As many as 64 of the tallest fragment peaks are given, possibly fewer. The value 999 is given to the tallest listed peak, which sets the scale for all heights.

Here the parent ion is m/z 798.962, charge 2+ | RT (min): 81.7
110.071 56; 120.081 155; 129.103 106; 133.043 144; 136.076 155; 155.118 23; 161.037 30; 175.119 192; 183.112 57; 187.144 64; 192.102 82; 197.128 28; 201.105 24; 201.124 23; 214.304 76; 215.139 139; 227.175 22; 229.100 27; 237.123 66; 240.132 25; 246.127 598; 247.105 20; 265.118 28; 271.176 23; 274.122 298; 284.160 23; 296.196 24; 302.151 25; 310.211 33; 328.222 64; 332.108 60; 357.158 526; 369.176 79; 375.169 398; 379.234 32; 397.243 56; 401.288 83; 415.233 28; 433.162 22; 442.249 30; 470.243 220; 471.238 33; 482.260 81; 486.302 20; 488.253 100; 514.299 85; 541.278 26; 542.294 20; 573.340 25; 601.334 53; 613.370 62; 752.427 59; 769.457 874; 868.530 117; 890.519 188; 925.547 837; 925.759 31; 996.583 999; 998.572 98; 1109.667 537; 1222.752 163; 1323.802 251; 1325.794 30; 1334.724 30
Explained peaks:
996.583 y(10)
769.457 y(7)
925.547 y(9)
246.127 a(2)
1109.667 y(11)
357.158 b(3)-H2O
375.169 b(3)
274.122 b(2)
1323.802 y(13)
470.243 b(4)-H2O
175.119 y(1)
1222.752 y(12)
133.043 a(1)
215.139 int. IT
868.530 y(8)
488.253 b(4)
401.288 y(3)
482.260 int. PAAEI
369.176 int. PAAE
187.144 int. IT-CO
328.222 int. ITL
752.427 y(7)-NH3
601.334 b(5)
310.211 int. ITL-H2O
197.128 int. VP
573.340 a(5)
240.132 int. PAA
271.176 y(2)-NH3
227.175 int. LL
Best hit: C(+57.02)ITLLAGVPAAEIIR
Probability: 99%
Close rivals: none
Monoisotopic mass: 1595.9069 Da; Share of listed intensity explained: 79%; Bonds covered: 9 of 14; Neutral mass: 1595.909 Da

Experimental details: The material is from Dreissena polymorpha. Proteolysis: trypsin. The instrument was Q Exactive HF.